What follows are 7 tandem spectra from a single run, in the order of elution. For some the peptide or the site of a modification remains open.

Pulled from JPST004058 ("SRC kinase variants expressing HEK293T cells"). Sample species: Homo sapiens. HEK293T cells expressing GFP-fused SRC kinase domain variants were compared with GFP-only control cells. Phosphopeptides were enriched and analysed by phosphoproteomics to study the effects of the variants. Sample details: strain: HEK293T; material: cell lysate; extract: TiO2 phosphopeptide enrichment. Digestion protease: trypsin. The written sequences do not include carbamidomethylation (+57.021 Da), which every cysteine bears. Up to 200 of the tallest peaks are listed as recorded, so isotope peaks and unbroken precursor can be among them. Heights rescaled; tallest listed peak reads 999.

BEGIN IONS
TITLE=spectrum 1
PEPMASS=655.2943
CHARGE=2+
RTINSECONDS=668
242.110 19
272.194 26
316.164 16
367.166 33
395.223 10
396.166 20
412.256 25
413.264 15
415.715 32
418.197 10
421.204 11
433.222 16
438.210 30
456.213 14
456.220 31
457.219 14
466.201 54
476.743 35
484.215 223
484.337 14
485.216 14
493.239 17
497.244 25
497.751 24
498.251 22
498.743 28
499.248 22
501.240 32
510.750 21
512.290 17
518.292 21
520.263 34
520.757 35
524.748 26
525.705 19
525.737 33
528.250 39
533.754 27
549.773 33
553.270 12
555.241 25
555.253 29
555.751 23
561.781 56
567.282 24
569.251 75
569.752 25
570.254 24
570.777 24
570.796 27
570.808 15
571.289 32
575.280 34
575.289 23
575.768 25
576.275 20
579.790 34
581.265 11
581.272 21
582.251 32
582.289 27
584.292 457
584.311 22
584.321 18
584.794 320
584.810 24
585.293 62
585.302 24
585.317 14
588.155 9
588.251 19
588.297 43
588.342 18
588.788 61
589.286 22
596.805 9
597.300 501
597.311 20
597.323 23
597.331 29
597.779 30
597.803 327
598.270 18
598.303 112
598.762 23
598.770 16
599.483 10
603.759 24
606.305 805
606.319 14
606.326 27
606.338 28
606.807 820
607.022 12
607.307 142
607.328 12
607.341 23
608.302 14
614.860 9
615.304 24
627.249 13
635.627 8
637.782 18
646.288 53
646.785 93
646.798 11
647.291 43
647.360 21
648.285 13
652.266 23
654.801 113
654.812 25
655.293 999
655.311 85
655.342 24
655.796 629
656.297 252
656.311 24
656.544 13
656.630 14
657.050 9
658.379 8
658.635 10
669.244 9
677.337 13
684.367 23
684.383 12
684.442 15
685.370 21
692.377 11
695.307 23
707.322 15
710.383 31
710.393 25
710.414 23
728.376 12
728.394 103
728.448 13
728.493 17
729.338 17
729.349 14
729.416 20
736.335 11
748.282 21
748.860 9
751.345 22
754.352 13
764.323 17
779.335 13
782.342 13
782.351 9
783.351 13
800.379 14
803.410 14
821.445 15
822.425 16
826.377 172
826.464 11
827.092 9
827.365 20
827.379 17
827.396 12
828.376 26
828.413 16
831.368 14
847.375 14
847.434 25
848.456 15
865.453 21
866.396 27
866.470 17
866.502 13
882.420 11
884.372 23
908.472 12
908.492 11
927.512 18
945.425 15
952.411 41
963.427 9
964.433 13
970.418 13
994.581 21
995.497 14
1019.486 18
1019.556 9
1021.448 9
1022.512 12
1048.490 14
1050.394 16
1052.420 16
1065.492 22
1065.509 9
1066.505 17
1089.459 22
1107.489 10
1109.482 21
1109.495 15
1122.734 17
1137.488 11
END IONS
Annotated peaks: 528.250: y4; 826.377: y7; 963.427: y8; 525.737: y9 2+; 1137.488: y10; 569.251: y10 2+; 484.215: b5; 581.272: b6; 695.307: b7; 782.351: b8; 1050.394: b10; 525.705: b10 2+; 582.251: b11 2+; 728.394: y7-H3PO4; 865.453: y8-H3PO4; 945.425: y8-H2O; 433.222: y8-H3PO4 2+; 476.743: y9-H3PO4 2+; 520.263: y10-H3PO4 2+; 570.777: y11-H3PO4 2+; 242.110: b3-H2O; 466.201: b5-H2O; 764.323: b8-H2O; 952.411: b10-H3PO4; 1065.492: b11-H3PO4; 456.220: a5; 754.352: a8; 606.305: parent-H3PO4 2+; 646.288: parent-H2O 2+; 646.785: parent-NH3 2+; 655.293: parent 2+; 457.219: a5 isotope; 485.216: b5 isotope; 569.752: y10 2+ isotope; 570.254: y10 2+ 2nd isotope; 647.291: parent-NH3 2+ isotope; 655.796: parent 2+ isotope; 656.297: parent 2+ 2nd isotope
Sequences that fit:
#1 ATSSHPNSTS[+79.9663]LK | 55%
#2 ATSSHPNST[+79.9663]SLK | 25%
#3 ATSSHPNS[+79.9663]TSLK | 15%
The fragments leave the site open.

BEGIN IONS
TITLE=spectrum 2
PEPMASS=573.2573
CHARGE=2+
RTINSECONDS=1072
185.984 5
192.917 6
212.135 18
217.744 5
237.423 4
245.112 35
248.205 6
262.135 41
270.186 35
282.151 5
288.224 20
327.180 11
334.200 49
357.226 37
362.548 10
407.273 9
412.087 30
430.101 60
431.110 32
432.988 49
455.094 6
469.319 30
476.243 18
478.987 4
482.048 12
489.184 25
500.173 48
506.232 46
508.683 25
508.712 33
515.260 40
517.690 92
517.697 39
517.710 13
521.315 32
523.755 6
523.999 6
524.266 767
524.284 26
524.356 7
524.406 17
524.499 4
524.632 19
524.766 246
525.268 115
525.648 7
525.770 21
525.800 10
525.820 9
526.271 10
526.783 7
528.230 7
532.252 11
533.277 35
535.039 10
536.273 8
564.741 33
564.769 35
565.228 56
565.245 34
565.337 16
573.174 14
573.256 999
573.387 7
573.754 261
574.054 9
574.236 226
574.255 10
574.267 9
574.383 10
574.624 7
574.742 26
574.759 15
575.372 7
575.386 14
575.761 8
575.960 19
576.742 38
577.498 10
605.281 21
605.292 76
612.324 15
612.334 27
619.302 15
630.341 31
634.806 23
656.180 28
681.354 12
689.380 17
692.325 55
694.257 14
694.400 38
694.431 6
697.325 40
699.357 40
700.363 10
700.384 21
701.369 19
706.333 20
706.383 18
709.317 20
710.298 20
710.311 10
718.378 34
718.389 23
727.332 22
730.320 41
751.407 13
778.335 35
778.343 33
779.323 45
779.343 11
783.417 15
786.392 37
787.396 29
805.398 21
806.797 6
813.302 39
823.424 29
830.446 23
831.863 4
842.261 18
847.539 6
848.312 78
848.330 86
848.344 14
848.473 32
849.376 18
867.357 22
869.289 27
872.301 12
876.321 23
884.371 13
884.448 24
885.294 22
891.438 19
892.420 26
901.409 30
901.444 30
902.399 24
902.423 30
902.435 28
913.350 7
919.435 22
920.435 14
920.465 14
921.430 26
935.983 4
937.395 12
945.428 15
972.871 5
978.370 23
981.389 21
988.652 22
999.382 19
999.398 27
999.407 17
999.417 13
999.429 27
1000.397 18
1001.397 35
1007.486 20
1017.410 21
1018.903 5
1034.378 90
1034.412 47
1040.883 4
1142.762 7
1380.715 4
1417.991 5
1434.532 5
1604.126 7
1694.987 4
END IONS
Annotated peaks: 876.321: y7; 357.226: b3; 630.341: b5; 884.371: b7; 999.398: b8; 245.112: y2-NH3; 778.343: y7-H3PO4; 891.438: y8-H3PO4; 612.324: b5-H2O; 699.357: b6-H3PO4; 779.323: b6-H2O; 786.392: b7-H3PO4; 867.357: b7-NH3; 981.389: b8-H2O; 524.266: parent-H3PO4 2+; 564.741: parent-NH3 2+; 573.256: parent 2+; 565.245: parent-NH3 2+ isotope; 573.754: parent 2+ isotope; 574.255: parent 2+ 2nd isotope; 700.363: b6-H3PO4 isotope; 779.343: y7-H3PO4 isotope; 787.396: b7-H3PO4 isotope
Sequences that fit:
#1 RISICS[+79.9663]SDK | 75%
#2 RISICSS[+79.9663]DK | 15%
#3 RIS[+79.9663]ICSSDK | 10%
The fragments leave the site open.

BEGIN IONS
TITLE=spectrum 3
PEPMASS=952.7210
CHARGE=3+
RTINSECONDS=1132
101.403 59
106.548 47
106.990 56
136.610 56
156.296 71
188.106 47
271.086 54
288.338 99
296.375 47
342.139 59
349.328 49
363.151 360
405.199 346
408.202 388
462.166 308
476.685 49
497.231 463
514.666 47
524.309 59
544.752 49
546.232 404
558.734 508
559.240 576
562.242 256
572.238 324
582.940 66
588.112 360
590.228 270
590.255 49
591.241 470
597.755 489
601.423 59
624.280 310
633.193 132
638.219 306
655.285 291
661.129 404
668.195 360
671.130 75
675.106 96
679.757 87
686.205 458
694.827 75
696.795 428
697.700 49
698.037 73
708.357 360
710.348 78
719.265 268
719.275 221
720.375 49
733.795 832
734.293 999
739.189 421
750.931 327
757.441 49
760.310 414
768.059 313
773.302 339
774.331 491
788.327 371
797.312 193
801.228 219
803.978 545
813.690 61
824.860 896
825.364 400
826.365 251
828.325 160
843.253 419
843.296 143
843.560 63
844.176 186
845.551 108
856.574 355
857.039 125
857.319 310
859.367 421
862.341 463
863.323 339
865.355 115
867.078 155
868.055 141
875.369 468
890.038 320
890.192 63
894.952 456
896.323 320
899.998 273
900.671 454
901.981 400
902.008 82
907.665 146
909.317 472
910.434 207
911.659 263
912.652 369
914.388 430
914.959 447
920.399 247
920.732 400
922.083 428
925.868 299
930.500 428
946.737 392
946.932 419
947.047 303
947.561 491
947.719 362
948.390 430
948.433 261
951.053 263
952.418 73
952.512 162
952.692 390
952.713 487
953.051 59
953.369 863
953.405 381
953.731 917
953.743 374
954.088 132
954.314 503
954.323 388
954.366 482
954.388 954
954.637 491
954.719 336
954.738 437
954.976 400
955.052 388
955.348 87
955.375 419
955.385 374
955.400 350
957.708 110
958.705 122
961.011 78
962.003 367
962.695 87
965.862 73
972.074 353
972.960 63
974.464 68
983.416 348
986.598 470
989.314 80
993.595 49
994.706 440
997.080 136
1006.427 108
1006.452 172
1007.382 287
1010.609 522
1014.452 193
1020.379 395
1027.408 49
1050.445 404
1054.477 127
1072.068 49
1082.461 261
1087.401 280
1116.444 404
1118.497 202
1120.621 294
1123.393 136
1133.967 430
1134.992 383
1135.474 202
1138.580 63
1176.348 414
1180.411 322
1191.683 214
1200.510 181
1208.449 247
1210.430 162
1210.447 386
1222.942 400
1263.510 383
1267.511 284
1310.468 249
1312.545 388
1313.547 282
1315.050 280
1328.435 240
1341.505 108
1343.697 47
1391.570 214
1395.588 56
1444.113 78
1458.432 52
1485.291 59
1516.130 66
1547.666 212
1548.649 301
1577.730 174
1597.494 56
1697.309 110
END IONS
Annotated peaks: 408.202: y4; 624.280: y6; 1208.449: y11; 797.312: y15 2+; 925.868: y17 2+; 1133.967: y21 2+; 462.166: b4; 590.228: b5; 719.265: b6; 1006.427: b9; 1263.510: b11; 1391.570: b12; 1547.666: b14; 788.327: y15-H2O 2+; 1315.050: y25-H3PO4 2+; 1116.444: b10-H2O; 947.047: parent-NH3 3+; 952.713: parent 3+; 953.051: parent 3+ isotope
Sequences that fit:
#1 ENM[+15.9949]AQESSIQEQGVTSNTS[+79.9663]DSESSSK | 50%
#2 ENM[+15.9949]AQESSIQEQGVTS[+79.9663]NTSDSESSSK | 20%
#3 ENM[+15.9949]AQESSIQEQGVTSNT[+79.9663]SDSESSSK | 15%
The fragments leave the site open.

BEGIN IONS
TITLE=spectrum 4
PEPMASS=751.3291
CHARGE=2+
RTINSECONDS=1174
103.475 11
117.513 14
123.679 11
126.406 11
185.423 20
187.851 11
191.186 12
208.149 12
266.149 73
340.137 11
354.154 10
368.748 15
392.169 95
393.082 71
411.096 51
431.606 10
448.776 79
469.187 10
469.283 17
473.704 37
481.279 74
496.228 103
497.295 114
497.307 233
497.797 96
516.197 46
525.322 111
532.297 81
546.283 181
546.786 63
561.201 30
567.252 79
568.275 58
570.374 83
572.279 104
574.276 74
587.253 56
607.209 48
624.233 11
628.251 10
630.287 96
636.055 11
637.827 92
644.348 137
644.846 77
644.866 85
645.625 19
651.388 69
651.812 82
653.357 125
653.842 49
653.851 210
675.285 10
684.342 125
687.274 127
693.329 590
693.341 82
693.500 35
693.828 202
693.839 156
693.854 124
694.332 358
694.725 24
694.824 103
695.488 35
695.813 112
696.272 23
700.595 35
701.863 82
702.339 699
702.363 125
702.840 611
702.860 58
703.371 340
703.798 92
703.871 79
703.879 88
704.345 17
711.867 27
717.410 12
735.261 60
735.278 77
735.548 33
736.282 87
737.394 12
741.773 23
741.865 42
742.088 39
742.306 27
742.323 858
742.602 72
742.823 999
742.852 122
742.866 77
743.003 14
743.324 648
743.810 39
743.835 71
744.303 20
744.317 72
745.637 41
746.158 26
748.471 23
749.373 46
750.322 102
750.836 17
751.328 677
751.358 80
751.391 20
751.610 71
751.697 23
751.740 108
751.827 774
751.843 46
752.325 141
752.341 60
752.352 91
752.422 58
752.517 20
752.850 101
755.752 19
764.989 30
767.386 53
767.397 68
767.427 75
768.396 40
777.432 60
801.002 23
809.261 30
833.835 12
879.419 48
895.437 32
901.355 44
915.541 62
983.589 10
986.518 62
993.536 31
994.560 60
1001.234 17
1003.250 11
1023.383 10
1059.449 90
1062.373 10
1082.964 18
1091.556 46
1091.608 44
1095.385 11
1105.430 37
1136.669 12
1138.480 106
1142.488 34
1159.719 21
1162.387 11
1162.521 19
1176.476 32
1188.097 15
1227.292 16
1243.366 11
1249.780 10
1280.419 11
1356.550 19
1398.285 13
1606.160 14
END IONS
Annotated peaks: 767.386: y6; 895.437: y7; 1091.556: y9; 546.283: y9 2+; 411.096: b3; 607.209: b5; 735.278: b6; 469.283: y4-H3PO4; 749.373: y6-H2O; 448.776: y8-H3PO4 2+; 497.295: y9-H3PO4 2+; 637.827: y11-H3PO4 2+; 393.082: b3-H2O; 702.339: parent-H3PO4 2+; 742.323: parent-H2O 2+; 742.823: parent-NH3 2+; 751.328: parent 2+; 497.797: y9-H3PO4 2+ isotope; 546.786: y9 2+ isotope; 702.840: parent-H3PO4 2+ isotope; 768.396: y6 isotope
Sequences that fit:
#1 ENS[+79.9663]PVQSIRS[+79.9663]PK | 80%
#2 ENS[+79.9663]PVQS[+79.9663]IRSPK | 15%
The fragments leave the site open.

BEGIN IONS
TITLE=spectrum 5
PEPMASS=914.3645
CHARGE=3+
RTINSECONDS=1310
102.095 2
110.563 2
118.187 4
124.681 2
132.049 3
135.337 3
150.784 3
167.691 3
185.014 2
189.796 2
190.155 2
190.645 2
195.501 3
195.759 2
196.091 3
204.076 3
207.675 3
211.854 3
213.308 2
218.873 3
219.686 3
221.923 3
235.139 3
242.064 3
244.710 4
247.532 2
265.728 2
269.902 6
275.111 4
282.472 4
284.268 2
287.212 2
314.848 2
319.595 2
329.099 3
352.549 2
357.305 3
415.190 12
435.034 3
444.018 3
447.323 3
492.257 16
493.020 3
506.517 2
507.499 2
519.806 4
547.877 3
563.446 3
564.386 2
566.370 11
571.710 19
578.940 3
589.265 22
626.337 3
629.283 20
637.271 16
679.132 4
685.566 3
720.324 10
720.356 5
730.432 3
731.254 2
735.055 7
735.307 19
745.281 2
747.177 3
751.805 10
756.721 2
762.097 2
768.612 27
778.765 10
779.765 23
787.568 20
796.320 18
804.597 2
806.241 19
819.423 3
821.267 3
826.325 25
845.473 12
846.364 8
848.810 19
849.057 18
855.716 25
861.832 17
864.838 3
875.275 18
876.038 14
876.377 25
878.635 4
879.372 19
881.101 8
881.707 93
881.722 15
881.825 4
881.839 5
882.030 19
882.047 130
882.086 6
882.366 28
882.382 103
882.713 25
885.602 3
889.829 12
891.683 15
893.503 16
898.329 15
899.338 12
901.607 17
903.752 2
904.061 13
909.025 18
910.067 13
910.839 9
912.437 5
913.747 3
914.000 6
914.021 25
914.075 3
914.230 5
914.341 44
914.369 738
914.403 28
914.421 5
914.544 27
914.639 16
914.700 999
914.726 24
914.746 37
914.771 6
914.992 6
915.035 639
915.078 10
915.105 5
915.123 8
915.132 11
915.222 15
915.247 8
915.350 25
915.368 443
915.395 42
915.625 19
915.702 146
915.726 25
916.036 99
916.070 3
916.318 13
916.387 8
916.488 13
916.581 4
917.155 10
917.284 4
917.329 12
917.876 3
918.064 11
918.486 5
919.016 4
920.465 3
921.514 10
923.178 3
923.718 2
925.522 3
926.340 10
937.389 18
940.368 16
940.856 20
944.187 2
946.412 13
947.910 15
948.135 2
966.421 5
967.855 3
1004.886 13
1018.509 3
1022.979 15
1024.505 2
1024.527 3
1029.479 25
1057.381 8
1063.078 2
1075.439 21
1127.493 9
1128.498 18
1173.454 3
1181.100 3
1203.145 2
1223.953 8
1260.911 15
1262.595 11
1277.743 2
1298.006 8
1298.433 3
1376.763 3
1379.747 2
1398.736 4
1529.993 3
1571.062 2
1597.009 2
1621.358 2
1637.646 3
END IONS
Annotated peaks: 720.324: y6; 946.412: y8; 861.832: y14 2+; 848.810: b14 2+; 898.329: b15 2+; 1298.006: b22 2+; 1298.433: b11-NH3; 889.829: b15-NH3 2+; 1075.439: b19-H3PO4 2+; 1223.953: b21-NH3 2+; 881.707: parent-H3PO4 3+; 914.369: parent 3+
Sequences that fit:
#1 RCQTAEADSES[+79.9663]DHEVPEPESEMK | 45%
#2 RCQTAEADS[+79.9663]ESDHEVPEPESEMK | 30%
#3 RCQT[+79.9663]AEADSESDHEVPEPESEMK | 10%
The fragments leave the site open.

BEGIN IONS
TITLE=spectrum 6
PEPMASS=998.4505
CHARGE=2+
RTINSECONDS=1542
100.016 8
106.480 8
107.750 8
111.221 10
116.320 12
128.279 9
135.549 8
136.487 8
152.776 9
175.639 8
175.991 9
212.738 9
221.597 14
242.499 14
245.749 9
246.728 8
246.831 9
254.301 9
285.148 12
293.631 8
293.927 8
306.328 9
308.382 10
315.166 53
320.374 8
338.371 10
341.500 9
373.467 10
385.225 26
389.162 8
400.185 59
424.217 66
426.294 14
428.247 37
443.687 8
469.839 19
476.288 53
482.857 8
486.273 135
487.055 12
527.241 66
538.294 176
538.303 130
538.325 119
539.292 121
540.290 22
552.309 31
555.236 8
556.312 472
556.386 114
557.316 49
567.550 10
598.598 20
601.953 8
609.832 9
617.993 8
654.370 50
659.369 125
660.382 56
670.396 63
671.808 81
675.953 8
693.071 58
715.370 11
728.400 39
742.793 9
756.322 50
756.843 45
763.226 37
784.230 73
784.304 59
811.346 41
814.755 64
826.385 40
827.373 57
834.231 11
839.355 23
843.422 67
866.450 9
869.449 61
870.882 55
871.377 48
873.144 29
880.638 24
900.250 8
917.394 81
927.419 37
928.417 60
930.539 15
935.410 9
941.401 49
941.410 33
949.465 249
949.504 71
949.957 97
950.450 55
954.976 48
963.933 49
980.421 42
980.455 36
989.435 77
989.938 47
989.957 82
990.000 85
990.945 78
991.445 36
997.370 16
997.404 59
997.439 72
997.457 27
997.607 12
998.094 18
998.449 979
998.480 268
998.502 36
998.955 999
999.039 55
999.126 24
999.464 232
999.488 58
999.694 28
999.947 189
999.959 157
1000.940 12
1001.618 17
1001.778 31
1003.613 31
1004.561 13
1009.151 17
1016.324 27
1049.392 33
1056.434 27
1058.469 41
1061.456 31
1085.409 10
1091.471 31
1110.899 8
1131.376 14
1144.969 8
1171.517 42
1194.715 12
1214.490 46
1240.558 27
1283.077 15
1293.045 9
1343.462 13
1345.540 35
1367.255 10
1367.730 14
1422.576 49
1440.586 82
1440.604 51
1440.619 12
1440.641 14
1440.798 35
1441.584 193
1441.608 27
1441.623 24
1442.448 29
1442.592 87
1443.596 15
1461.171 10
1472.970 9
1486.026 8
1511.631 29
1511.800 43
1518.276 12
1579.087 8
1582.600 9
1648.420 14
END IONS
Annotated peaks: 659.369: y6; 826.385: y7; 941.401: y8; 1056.434: y9; 1214.490: y11; 1440.586: y13; 1511.631: y14; 756.322: y14 2+; 870.882: y16 2+; 927.419: y17 2+; 556.312: b6; 869.449: b9; 728.400: y7-H3PO4; 843.422: y8-H3PO4; 555.236: y10-H2O 2+; 1422.576: y13-H2O; 671.808: y13-H3PO4 2+; 538.294: b6-H2O; 949.465: parent-H3PO4 2+; 989.435: parent-H2O 2+; 989.957: parent-NH3 2+; 998.449: parent 2+; 557.316: b6 isotope; 871.377: y16 2+ isotope; 989.938: parent-H2O 2+ isotope; 998.955: parent 2+ isotope; 999.464: parent 2+ 2nd isotope
Sequences that fit:
#1 AALQTAPESADDS[+79.9663]PSQLSK | 80%
#2 AALQTAPESADDSPSQLS[+79.9663]K | 15%
The fragments leave the site open.

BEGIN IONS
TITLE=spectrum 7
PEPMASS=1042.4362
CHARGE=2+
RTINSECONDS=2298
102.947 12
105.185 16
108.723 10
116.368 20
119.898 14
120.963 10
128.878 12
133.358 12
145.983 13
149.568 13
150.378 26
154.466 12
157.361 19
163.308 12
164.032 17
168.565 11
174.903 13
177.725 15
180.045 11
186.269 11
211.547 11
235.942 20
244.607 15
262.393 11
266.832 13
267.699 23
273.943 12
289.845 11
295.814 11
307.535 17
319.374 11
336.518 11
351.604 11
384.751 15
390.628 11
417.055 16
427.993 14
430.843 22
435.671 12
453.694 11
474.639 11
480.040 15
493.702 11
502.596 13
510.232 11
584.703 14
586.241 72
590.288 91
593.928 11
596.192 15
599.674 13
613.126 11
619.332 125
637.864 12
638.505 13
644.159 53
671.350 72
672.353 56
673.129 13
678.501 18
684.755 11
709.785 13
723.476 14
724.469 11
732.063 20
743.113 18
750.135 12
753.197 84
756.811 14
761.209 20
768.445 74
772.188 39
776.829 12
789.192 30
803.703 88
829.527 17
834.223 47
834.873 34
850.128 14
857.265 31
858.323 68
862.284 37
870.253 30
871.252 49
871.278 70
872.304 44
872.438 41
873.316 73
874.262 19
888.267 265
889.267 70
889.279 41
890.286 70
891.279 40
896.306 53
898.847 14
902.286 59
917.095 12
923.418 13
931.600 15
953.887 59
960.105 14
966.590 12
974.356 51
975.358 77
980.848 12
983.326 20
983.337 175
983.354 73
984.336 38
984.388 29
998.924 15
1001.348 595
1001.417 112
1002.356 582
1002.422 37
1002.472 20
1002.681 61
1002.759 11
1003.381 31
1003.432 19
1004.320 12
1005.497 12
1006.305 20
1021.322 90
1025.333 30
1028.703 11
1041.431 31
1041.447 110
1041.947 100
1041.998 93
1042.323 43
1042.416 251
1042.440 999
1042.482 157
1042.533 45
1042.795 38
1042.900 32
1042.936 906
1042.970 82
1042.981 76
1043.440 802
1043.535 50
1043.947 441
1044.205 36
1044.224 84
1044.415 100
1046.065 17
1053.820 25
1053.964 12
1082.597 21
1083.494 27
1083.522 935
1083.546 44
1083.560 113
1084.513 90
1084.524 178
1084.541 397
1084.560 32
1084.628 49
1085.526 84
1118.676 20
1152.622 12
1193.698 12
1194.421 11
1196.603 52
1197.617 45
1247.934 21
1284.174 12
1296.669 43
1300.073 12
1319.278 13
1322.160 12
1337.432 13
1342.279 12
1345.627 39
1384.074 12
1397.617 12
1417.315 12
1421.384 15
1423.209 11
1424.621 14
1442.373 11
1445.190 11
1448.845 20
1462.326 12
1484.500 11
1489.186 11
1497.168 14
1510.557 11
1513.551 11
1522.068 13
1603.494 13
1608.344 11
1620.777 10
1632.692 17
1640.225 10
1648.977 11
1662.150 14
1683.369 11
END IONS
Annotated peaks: 671.350: y5; 1083.522: y9; 1196.603: y10; 789.192: b6; 888.267: b7; 1001.348: b8; 590.288: y10-NH3 2+; 870.253: b7-H2O; 983.337: b8-H2O; 1042.440: parent 2+; 672.353: y5 isotope; 889.267: b7 isotope; 984.336: b8-H2O isotope; 1002.356: b8 isotope
Sequences that fit:
#1 EGDDY[+79.9663]EVIPNSNFYVSR | 90%